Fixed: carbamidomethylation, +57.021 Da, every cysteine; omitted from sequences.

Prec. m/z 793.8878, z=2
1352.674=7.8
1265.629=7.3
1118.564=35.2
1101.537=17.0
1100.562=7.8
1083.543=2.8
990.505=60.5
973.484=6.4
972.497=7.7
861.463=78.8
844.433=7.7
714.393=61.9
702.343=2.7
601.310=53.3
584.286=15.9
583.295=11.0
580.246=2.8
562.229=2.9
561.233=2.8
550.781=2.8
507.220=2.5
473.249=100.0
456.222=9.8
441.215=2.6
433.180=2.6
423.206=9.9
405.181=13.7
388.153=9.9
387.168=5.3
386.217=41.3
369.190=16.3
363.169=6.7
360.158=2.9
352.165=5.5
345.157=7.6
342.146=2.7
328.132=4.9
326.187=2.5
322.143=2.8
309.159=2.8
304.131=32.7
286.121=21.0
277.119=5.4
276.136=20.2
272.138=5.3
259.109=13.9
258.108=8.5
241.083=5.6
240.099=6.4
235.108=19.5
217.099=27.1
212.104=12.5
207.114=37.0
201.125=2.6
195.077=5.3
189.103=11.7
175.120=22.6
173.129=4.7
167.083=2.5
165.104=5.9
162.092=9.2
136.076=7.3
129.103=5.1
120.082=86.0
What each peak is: {"y1": 175.12, "y3": 386.22, "y4": 473.25, "y5": 601.31, "y6": 714.39, "y7": 861.46, "y8": 990.51, "y9": 1118.56, "y10": 1265.63, "y11": 1352.67, "b2": 235.11, "b3": 322.14, "y2-NH3": 272.14, "y3-NH3": 369.19, "y4-NH3": 456.22, "y5-H2O": 583.30, "y5-NH3": 584.29, "y7-NH3": 844.43, "y8-H2O": 972.50, "y8-NH3": 973.48, "y9-H2O": 1100.56, "y9-NH3": 1101.54, "y9-H2O²⁺": 550.78, "b2-H2O": 217.10, "b3-H2O": 304.13, "b5-NH3": 580.25, "a2": 207.11, "int(PN)": 212.10, "int(QE-H2O)": 240.10, "int(QE)": 258.11, "int(EF-H2O)": 259.11, "int(FQ)": 276.14, "int(EF)": 277.12, "int(SFQ-H2O)": 345.16, "int(SFQ)": 363.17, "int(FQE-H2O)": 387.17, "int(FQE)": 405.18, "immonium F": 120.08}
Suggested sequence: FSSFQEFLQSPNR
P(correct): 99%
Modified residues: none; Formula: C72H103N19O22; Matched intensity: 86%; Organism: Homo sapiens; Neutral mass: 1585.761 Da; Order not fixed by the main ion series: F1-S2, P11-N12

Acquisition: The material is from Homo sapiens. Method used for fragmentation: HCD.